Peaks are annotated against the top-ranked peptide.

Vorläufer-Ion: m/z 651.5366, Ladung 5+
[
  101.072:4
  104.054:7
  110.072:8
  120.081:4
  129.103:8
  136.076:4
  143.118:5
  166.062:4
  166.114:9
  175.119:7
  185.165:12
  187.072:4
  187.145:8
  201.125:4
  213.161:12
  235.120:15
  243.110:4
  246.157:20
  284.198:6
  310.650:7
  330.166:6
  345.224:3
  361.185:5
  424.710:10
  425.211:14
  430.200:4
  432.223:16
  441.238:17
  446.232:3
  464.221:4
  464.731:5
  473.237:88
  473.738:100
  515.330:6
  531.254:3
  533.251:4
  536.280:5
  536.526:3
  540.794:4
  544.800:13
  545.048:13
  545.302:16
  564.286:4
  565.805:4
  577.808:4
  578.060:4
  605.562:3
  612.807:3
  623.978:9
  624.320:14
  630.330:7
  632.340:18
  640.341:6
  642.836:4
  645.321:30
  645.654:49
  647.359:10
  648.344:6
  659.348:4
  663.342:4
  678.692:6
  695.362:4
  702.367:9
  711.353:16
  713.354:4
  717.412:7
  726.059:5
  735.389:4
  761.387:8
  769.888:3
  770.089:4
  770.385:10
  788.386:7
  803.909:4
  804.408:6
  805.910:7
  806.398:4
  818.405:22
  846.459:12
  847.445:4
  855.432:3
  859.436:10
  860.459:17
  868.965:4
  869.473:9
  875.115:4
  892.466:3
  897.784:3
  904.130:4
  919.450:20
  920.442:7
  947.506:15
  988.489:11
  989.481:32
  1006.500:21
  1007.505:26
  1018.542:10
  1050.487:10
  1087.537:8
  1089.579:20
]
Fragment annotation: y1 +R = 175.119; y2 +A = 246.157; y3 +D = 361.185; y4 +A = 432.223; y5 +I = 545.302; y6 +S = 632.340; y7 +E = 761.387; y8 +G = 818.405; y9 +T = 919.450; y10 +M = 1050.487; b5++ = 310.650; b14++ = 803.909; b14+++ = 536.280; b15++ +L = 860.459; b17+++ +KA = 640.341; b18+++ +D = 678.692; b19+++ +A = 702.367; b20+++ +V = 735.389; int. ESI = 330.166; M immonium = 104.054; H immonium = 110.072; Y immonium = 136.076; b14++ isotope = 804.408
Top hit: HRNPDGSYLERPIALKADAVMTGESIADAR, probability 99%
Formula: C138H225N43O46S
Calculated monoisotopic mass: 3252.6310 Da
Precursor error: +4.8 ppm
Share of listed intensity explained: 22%
Protein match: Protein translocase subunit SecD (secD, A0A4P6HNP5)
Residues: 238-267
Measured neutral mass: 3252.647 Da

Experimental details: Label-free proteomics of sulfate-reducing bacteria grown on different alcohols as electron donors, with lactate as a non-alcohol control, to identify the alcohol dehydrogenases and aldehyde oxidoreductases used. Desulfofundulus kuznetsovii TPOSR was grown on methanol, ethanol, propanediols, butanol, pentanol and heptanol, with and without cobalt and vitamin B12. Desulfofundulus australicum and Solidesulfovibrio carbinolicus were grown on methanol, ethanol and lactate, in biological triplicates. Peptides were generated by digestion with trypsin. The instrument was Orbitrap Exploris 480, and the fragmentation method was HCD.